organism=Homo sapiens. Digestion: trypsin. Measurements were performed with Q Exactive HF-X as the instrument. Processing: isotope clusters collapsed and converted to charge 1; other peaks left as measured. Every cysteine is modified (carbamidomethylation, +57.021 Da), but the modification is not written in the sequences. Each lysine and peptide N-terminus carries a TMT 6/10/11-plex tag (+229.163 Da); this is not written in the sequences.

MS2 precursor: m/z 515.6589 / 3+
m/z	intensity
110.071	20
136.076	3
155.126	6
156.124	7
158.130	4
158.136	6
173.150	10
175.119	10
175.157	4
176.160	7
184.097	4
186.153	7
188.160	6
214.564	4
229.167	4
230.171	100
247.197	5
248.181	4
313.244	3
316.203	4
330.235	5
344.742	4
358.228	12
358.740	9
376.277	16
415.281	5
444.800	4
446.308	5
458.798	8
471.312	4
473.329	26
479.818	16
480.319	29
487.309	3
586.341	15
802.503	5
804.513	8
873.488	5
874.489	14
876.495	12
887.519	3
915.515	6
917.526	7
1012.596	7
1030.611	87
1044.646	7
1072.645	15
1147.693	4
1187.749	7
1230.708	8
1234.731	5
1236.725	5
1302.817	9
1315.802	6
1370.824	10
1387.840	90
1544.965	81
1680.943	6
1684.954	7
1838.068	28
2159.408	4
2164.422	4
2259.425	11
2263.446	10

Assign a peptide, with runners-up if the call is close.
QIDKEPK (highly likely)

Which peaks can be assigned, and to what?
230.171 (intact tag), 330.235 (a1), 358.228 (b1), 376.277 (y1), 471.312 (b2), 473.329 (y2), 480.319 (y4^2+), 586.341 (b3), 1044.646 (a5), 1072.645 (b5), 1187.749 (y6), 1544.965 (parent)

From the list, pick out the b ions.
b1, b2, b3 and b5.

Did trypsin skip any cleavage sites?
1, on the C-terminal side of K4.

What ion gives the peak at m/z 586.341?
m/z 586.341 represents b3, namely the first 3 residues (QID), charge 1+.